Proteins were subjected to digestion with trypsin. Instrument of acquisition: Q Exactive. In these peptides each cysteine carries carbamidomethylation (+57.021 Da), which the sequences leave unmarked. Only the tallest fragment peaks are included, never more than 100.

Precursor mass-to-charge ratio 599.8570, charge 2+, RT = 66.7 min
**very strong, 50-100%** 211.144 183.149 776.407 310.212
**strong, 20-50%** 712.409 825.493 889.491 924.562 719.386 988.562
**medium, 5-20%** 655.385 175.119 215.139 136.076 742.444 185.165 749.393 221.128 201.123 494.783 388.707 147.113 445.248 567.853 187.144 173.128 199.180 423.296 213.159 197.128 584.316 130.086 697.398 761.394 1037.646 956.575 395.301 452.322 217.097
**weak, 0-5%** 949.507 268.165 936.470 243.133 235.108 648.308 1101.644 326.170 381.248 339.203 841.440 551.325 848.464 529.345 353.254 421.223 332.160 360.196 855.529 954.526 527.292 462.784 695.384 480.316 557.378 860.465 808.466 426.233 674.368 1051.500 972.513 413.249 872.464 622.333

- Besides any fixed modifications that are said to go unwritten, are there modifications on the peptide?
  Yes. Modification list: oxidation on M9.

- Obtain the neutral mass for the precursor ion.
  1197.699 Da, from (m/z − 1.00728) × 2.

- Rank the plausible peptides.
  PLVLGPTAM(ox)RK - near certain

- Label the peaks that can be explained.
  130.086 y1-NH3
147.113 y1
183.149 a2
185.165 internal LV-CO
211.144 b2
213.159 internal LV
268.165 internal LGP
310.212 b3
360.196 y6²⁺
388.707 y7²⁺
395.301 a4
413.249 y8-CH4SO²⁺
423.296 b4
445.248 y8²⁺
452.322 a5
462.784 y9-CH4SO²⁺
480.316 b5
494.783 y9²⁺
551.325 y10²⁺
567.853 precursor-CH4SO²⁺
622.333 y5
655.385 y6-CH4SO
712.409 y7-CH4SO
719.386 y6
776.407 y7
825.493 y8-CH4SO
872.464 y8-NH3
889.491 y8
924.562 y9-CH4SO
988.562 y9
1037.646 y10-CH4SO
1101.644 y10

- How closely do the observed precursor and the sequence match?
  Calc. m/z 599.8525, error +7.6 ppm.

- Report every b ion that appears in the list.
  b2, b3, b4 and b5.

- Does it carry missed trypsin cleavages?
  1 (after R10).